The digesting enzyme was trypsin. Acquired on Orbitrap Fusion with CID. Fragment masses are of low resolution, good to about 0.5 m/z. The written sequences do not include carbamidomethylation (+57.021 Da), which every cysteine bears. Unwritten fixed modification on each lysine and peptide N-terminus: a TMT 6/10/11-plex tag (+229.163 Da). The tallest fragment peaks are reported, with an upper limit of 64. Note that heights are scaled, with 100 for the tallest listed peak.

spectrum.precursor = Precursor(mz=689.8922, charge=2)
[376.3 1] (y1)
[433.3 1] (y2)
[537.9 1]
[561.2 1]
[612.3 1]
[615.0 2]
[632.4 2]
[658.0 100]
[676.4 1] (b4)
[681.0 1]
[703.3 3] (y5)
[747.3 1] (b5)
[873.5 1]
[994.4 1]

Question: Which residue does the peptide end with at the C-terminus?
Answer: K = lysine.

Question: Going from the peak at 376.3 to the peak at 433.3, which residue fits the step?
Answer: The spacing comes out at 57.0. That corresponds to glycine (G), residue mass 57.0.

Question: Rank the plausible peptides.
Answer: M(ox)EAVAAQGK - 0.99

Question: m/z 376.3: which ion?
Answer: m/z 376.3 represents y1, namely the last residue (K), charge 1+.

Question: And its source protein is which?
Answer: Phosphoglycerate mutase 2 (PGAM2, P15259), residues 243 to 251; number of other genes with the same peptide: 1.

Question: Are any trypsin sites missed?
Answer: No, none.